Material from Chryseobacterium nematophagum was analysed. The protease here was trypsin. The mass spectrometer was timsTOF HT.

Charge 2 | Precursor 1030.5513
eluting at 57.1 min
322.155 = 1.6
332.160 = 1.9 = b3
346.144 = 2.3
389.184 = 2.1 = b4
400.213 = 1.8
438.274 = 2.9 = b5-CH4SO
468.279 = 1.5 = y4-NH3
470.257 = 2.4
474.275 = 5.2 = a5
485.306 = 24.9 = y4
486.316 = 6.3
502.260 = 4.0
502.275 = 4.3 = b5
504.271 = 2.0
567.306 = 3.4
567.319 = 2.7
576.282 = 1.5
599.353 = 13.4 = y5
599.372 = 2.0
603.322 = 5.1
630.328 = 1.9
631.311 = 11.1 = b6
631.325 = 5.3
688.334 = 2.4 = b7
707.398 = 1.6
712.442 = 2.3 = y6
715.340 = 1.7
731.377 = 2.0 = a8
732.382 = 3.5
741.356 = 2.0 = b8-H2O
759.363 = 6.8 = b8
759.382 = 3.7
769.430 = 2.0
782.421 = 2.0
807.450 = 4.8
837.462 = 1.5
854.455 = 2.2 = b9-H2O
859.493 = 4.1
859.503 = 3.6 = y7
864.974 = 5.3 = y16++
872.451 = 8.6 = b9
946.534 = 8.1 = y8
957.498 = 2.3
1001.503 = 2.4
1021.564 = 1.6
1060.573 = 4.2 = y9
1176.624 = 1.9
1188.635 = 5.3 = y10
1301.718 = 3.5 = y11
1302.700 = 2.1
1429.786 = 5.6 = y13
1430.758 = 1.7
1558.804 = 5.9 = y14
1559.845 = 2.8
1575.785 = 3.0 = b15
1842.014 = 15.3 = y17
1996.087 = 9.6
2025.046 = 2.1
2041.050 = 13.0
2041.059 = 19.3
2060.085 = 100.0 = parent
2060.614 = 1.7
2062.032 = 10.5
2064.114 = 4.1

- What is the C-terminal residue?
  Residue: lysine (K).

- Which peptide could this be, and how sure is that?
  - AM[+15.9949]LGLEGALQNSFLNPLQK, confident, 99%

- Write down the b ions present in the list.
  b3, b4, b5, b6, b7, b8, b9 and b15.

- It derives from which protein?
  Carboxymuconolactone decarboxylase family protein (D1632_15040, A0A3M7LA27), residues 17 to 35; the same sequence is also encoded elsewhere (other genes: 1).

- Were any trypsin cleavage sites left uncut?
  Missed cleavages: none.